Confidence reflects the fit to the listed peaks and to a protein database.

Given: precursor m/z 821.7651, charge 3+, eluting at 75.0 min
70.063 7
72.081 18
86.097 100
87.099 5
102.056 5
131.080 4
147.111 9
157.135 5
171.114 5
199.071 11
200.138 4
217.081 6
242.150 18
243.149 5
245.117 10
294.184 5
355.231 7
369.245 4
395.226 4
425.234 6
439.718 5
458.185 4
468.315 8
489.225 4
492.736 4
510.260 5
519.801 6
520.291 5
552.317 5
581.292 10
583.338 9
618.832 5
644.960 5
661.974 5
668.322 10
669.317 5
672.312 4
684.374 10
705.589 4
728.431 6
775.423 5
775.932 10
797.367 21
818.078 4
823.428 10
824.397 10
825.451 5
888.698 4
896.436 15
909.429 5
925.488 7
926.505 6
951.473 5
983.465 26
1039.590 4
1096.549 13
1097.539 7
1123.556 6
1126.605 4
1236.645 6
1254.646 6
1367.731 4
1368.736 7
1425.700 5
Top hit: VAALLDVDQISEIISVESADTFK (99%)
Formula: C109H179N25O39; Precursor error: -2.3 ppm; Cleavages seen: 18 of 22; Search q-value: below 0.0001; From protein: Electron transfer flavoprotein subunit alpha (etfA, Q88F97); Protein positions: 102-124
Peak assignments:
* 72.081 = imm. V
* 86.097 = imm. L/I
* 87.099 = imm. L/I iso1
* 102.056 = imm. E
* 147.111 = y1
* 171.114 = b2
* 199.071 = int. SE-H2O
* 217.081 = int. SE
* 242.150 = b3
* 294.184 = y2
* 355.231 = b4
* 369.245 = int. AALL
* 395.226 = y3
* 439.718 = y8-H2O^2
* 458.185 = int. DVDQ
* 468.315 = b5
* 510.260 = y4
* 581.292 = y5
* 583.338 = b6
* 668.322 = y6
* 797.367 = y7
* 896.436 = y8
* 925.488 = b9
* 983.465 = y9
* 1096.549 = y10
* 1236.645 = b12-H2O
* 1254.646 = b12
* 1367.731 = b13
* 1368.736 = b13 iso1
* 1425.700 = y13

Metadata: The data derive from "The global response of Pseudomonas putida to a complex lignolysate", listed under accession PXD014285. Sample from Pseudomonas putida KT2440. Sample details: strain: KT2440; material: cell pellet; time: 10 hours. The peptides come from proteins digested with trypsin. Data acquired on 6550 iFunnel Q-TOF LC/MS.